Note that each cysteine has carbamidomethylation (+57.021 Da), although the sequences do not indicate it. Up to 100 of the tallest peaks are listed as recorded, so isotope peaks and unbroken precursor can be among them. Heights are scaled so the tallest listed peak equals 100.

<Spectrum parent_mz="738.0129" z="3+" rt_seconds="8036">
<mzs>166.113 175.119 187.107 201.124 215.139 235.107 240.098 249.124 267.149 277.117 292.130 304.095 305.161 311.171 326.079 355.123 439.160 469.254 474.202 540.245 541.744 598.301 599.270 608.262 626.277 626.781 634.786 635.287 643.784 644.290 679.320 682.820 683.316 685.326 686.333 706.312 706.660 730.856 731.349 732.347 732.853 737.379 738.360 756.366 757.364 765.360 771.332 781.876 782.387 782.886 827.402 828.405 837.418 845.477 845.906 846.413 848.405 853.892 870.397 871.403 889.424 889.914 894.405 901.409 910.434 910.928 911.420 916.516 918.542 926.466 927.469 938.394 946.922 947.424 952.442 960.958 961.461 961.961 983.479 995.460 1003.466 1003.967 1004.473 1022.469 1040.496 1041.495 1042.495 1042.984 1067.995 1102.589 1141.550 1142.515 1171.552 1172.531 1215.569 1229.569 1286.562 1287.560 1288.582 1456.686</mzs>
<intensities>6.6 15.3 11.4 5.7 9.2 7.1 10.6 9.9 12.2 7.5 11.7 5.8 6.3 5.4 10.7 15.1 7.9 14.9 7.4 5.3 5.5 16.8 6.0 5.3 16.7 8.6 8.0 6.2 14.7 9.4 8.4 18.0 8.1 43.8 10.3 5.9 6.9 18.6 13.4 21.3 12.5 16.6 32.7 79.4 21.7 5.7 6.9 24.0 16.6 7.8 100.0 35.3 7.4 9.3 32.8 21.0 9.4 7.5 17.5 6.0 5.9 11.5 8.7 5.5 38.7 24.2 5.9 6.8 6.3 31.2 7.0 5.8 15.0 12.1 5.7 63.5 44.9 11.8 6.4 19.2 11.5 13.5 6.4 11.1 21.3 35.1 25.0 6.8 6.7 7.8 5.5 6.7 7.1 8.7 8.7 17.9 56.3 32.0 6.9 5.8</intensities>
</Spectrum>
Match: no reliable match

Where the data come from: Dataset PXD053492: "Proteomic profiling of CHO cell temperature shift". The sample was taken from Cricetulus griseus. Recorded for this sample: strain: CHO-K1 (monoclonal antibody producing); material: cells; medium: SFM-II; treatment: 37 °C (no shift). The peptides result from digestion with trypsin. Instrument: Orbitrap Eclipse (fragmentation by HCD).